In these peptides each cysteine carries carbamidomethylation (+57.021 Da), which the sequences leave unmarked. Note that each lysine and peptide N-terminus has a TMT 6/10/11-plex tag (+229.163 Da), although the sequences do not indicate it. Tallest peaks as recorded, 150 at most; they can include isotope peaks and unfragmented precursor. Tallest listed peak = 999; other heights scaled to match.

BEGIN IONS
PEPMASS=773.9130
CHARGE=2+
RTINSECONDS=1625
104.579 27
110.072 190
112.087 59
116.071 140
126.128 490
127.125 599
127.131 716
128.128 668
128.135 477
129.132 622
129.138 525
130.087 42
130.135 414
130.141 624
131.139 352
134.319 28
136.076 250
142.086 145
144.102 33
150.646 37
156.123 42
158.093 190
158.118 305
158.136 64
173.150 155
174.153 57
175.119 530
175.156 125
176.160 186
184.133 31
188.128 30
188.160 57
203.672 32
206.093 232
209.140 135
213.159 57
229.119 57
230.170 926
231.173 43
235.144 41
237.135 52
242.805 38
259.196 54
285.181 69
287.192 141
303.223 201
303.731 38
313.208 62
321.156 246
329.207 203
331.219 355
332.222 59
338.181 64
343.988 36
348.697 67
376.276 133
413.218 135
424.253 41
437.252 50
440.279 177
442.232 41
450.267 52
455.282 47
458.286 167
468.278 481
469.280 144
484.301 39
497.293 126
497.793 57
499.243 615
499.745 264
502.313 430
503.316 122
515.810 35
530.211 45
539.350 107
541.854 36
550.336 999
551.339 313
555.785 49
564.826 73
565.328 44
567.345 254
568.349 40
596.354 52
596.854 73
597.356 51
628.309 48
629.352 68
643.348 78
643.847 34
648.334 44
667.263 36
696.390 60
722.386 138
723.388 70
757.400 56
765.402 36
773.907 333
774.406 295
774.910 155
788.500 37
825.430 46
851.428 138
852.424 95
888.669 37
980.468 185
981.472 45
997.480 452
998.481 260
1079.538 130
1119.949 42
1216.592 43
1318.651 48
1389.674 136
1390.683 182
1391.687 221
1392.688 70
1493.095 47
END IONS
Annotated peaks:
175.119 → y1 +R
338.181 → y2 +Y
437.252 → y3 +V
550.336 → y4 +I
722.386 → y6 +GD
851.428 → y7 +E
980.468 → y8 +E
1079.538 → y9 +V
1216.592 → y10 +H
331.219 → b1 +T
468.278 → b2 +H
567.345 → b3 +V
696.390 → b4 +E
825.430 → b5 +E
413.218 → b5^2+
997.480 → b7 +GD
499.243 → b7^2+
555.785 → b8^2+ +I
158.093 → y1-17
321.156 → y2-17
648.334 → y5-17
450.267 → b2-18
303.223 → a1
440.279 → a2
539.350 → a3
765.402 → parent-17^2+
773.907 → parent^2+
209.140 → internal HV-28
213.159 → internal IV
229.119 → internal VE
237.135 → internal HV
110.072 → immonium H
112.087 → immonium R-17
136.076 → immonium Y
230.170 → cleaved tag
126.128 → reporter ion
127.125 → reporter ion
127.131 → reporter ion
128.128 → reporter ion
128.135 → reporter ion
129.132 → reporter ion
129.138 → reporter ion
130.135 → reporter ion
130.141 → reporter ion
131.139 → reporter ion
231.173 → cleaved tag 13C
332.222 → b1 13C
469.280 → b2 13C
499.745 → b7^2+ 13C
551.339 → y4 13C
568.349 → b3 13C
723.388 → y6 13C
774.406 → parent^2+ 13C
774.910 → parent^2+ 13C2
852.424 → y7 13C
981.472 → y8 13C
998.481 → b7 13C
Sequences that fit:
1. THVEEGDIVYR 0.90
Elemental formula: C65[13C]4H108N17[15N]O22; Error: +8.0 ppm; Share of listed intensity explained: 74%; Source protein: Volume-regulated anion channel subunit LRRC8A (Lrrc8a, Q80WG5); Location: 252-262; Residues the ladder does not order: G6-D7

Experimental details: Sample species: Mus musculus. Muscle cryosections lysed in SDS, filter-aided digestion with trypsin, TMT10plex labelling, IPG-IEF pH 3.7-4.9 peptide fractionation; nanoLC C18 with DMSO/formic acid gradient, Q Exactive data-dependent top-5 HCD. Sample conditions: strain: C57BL/6 background; material: tibialis anterior muscle; health: mixed: healthy and Duchenne muscular dystrophy models; time: 16 weeks of age; multiplexed genotypes: wild type, mdx, mdx52 (3 mice each); fraction: IEF fraction 56. The proteins were cleaved with trypsin. Fragment spectra were generated by HCD and measured on Q Exactive.